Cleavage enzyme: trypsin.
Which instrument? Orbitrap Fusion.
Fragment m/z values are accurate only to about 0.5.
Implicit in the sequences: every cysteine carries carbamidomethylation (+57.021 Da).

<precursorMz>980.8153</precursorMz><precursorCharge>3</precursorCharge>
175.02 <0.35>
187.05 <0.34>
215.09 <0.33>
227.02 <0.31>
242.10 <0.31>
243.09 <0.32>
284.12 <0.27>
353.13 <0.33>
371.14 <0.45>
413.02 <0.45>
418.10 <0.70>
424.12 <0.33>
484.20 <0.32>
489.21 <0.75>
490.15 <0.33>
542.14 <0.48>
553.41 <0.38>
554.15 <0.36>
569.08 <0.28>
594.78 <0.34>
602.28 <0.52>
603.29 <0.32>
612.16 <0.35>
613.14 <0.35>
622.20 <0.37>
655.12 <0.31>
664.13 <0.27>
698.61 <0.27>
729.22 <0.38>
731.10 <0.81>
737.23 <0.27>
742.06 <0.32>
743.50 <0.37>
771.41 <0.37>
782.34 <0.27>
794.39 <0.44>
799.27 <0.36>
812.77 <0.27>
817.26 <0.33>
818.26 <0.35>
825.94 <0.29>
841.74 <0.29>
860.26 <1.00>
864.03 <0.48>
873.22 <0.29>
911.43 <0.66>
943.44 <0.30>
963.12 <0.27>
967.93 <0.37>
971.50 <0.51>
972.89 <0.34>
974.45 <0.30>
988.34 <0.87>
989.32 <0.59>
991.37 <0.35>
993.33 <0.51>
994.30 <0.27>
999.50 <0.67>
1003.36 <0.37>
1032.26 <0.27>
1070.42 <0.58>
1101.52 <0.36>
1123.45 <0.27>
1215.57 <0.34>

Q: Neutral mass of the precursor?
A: Using (m/z − 1.00728) × 3, the mass is 2939.424 Da.

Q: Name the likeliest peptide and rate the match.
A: LEQLGAMSLPDAEELQNLQEELANER [99%]

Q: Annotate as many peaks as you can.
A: 175.02 y1, 215.09 a2, 243.09 b2, 371.14 b3, 418.10 y3, 484.20 b4, 489.21 y4, 490.15 y4 isotope, 602.28 y5, 612.16 b6, 731.10 y6, 799.27 b15++, 860.26 y7, 943.44 b9, 988.34 y8, 989.32 y8 isotope, 999.50 y17++, 1032.26 b19-H2O++, 1101.52 y9, 1215.57 y10

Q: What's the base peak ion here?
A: Ion y7 is the peak at m/z 860.26: the last 7 residues (EELANER), charge 1+.

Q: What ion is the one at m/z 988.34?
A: For m/z 988.34, the assignment is y8: the last 8 residues (QEELANER), charge 1+.

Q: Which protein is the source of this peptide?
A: Kinesin-like protein Klp61F (Klp61F, P46863, Drosophila melanogaster), residues 691 to 716.

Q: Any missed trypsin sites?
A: Count: 0.